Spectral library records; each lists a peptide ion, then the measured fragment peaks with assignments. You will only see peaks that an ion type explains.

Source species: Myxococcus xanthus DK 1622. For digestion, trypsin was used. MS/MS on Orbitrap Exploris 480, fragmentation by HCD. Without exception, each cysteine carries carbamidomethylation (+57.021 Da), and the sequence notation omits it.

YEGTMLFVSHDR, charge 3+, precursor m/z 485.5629
265.118	79	a2
270.108	7	int. EGT-H2O
272.106	33	int. GTM-H2O
288.117	7	int. EGT
290.115	9	int. GTM
290.149	5	y2
293.112	21	b2
380.692	15	y6(2+)
403.199	8	int. GTML
427.206	15	y3
437.236	17	y7(2+)
502.754	10	y8(2+)
514.236	90	y4
553.271	5	y9(2+)
572.781	7	y10-H2O(2+)
581.790	18	y10(2+)
613.305	70	y5
637.299	8	y11-H2O(2+)
646.304	7	y11(2+)
677.294	5	b6-H2O
760.373	100	y6
873.457	41	y7
1004.488	7	y8
Confidence in the match: 0.99

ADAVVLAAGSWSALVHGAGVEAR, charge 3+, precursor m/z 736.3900
258.109	70	b3
270.181	11	int. AVV
286.140	40	int. DAV
357.177	79	b4
385.210	10	int. DAVV
456.246	23	b5
583.821	15	y12(2+)
640.362	11	b7
659.348	42	y7
676.859	14	y13(2+)
677.359	15	y13(2+) M+1
720.370	20	y14(2+)
748.886	65	y15(2+)
784.400	77	y16(2+)
796.406	84	y8
819.921	97	y17(2+)
876.462	100	y18(2+)
895.471	42	y9
925.993	60	y19(2+)
1079.599	17	y11
1166.623	21	y12
Confidence in the match: 0.99

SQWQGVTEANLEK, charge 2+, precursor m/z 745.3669
258.145	4	y2-H2O
276.156	5	y2
287.150	4	int. QW-CO
315.145	27	int. QW
372.170	4	int. WQG
384.163	2	b3-H2O
385.150	4	b3-NH3
389.242	4	y3
402.177	17	b3
416.178	2	int. TEAN
503.285	9	y4
513.212	2	b4-NH3
530.237	6	b4
535.779	2	y10-H2O(2+)
544.785	2	y10(2+)
569.251	3	b5-H2O
574.321	12	y5
587.257	5	b5
629.314	7	y11-NH3(2+)
637.823	10	y11(2+)
668.323	3	b6-H2O
685.353	4	y6-H2O
686.330	5	b6
703.362	11	y6
736.370	2	p-H2O(2+)
736.858	4	p-NH3(2+)
786.399	2	y7-H2O
804.409	48	y7
903.479	13	y8
942.482	2	y9-H2O
943.475	3	y9-NH3
960.499	100	y9
1070.557	4	y10-H2O
1071.531	25	y10-NH3
1088.559	32	y10
1257.611	3	y11-NH3
1274.638	44	y11
Confidence in the match: 0.99

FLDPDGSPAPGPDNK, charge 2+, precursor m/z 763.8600
261.159	29	b2
270.110	5	int. PDG
328.116	6	int. DPD
357.143	10	int. PDGS
367.164	4	int. PGPD
376.187	31	b3
385.134	4	int. DPDG
473.239	7	b4
481.207	3	int. PGPDN
530.258	6	y5
567.264	9	y12-H2O(2+)
576.270	58	y12(2+)
609.302	4	y6-H2O
610.289	9	y6-NH3
627.310	100	y6
633.782	10	y13(2+)
645.298	3	b6
698.355	4	y7
732.325	12	b7
795.402	61	y8
882.430	11	y9
900.414	12	b9
939.450	23	y10
1054.490	11	b11
1133.536	5	b12-H2O
1151.533	68	b12
1266.558	31	b13
Confidence in the match: 0.99

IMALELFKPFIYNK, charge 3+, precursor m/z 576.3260
261.157	35	y2
276.172	19	int. FK
314.171	32	int. ALE
316.169	24	b3
356.219	5	int. LEL
358.213	6	int. PFI
391.211	9	y6(2+)
424.219	32	y3
427.254	17	int. ALEL
445.213	18	int. MALE
486.306	6	int. LFKP
521.277	7	int. PFIY
537.302	10	y4
558.293	10	b5
585.340	19	y9(2+)
640.859	10	y10-H2O(2+)
649.861	25	y10(2+)
650.361	34	y10(2+) M+1
706.402	18	y11(2+)
706.907	31	y11(2+) M+1
741.920	100	y12(2+)
764.403	12	y6-NH3
781.424	78	y6
807.443	67	y13(2+)
909.524	31	y7
1039.563	10	y8-NH3
1056.589	39	y8
1169.665	21	y9
1298.725	16	y10
Confidence in the match: 0.99